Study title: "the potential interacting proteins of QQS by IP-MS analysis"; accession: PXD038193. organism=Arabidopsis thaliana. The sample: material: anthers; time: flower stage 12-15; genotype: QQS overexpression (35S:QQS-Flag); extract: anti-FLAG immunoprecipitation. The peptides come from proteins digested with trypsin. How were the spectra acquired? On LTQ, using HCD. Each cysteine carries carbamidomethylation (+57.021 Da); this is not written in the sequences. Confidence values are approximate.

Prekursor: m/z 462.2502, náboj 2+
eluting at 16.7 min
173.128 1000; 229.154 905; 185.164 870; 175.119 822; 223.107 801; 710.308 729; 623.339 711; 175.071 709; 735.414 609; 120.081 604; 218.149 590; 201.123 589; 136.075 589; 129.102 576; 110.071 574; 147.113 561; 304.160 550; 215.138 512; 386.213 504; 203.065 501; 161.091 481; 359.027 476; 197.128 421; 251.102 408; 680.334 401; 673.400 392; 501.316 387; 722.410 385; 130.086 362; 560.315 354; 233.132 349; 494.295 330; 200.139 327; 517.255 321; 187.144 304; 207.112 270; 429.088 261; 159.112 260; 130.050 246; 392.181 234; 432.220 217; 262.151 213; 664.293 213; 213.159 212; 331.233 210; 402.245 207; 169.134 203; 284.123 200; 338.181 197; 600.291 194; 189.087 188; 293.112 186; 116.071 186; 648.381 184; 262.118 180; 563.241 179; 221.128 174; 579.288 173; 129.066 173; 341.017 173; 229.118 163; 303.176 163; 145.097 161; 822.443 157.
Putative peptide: TSSFVQVR - probable
Calculated monoisotopic mass: 922.4872 Da
Intensity explained: 15%
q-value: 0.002
Neutral mass: 922.486 Da
Peptide ends: one end was not made by the enzyme
Ion assignments: 120.081 imm. F, 161.091 a2, 175.119 y1, 189.087 b2, 402.245 y3, 501.316 y4, 648.381 y5, 735.414 y6, 822.443 y7